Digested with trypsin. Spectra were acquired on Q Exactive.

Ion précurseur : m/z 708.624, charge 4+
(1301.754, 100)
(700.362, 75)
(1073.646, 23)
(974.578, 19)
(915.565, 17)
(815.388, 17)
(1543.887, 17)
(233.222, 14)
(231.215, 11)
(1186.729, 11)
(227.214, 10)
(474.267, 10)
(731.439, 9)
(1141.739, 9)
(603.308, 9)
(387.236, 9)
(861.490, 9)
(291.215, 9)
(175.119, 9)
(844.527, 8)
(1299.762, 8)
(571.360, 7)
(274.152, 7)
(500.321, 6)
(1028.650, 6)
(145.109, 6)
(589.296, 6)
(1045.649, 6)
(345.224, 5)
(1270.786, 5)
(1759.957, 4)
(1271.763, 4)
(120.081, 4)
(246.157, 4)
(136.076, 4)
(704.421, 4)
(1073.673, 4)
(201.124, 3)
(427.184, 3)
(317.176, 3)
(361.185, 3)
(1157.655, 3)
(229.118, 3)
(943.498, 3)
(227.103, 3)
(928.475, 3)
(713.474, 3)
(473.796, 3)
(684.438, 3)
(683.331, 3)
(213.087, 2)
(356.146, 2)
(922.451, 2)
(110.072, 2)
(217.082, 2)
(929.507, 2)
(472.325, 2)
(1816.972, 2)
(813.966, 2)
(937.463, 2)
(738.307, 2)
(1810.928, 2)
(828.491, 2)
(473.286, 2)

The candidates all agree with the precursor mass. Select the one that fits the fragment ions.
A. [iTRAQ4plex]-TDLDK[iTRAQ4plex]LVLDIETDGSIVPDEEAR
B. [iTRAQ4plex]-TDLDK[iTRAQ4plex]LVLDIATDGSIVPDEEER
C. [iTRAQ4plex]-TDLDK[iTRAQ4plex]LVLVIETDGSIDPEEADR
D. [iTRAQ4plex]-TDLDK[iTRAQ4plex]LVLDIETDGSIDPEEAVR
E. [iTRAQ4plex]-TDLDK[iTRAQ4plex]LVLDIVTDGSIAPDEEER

D, namely [iTRAQ4plex]-TDLDK[iTRAQ4plex]LVLDIETDGSIDPEEAVR.

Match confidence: very strong, 99%
Peak labels: {"y1": 175.119, "y3": 345.224, "y5": 603.308, "y6": 700.362, "y7": 815.388, "y8": 928.475, "b1": 246.157, "b2": 361.185, "b3": 474.267, "b4": 589.296, "b5": 861.490, "b6": 974.578, "b7": 1073.646, "b8": 1186.729, "b9": 1301.754, "b11": 1543.887, "b13": 1759.957, "b14": 1816.972, "y6-NH3": 683.331, "b12-H2O^2+": 813.966, "b15-H2O^2+": 943.498, "a7": 1045.649, "SI internal": 201.124, "DP internal": 213.087, "TD internal": 217.082, "PE internal": 227.103, "DL internal": 229.118, "PEE internal": 356.146, "PEEA internal": 427.184, "intact tag": 145.109}
Probably co-isolated: [iTRAQ4plex]-ELIAIAVAITTR (2+, m/z 707.94): b2 387.236, b3 500.321, b4 571.360, b5 684.438, y7 731.439, y8 844.527, y9 915.565, y10 1028.650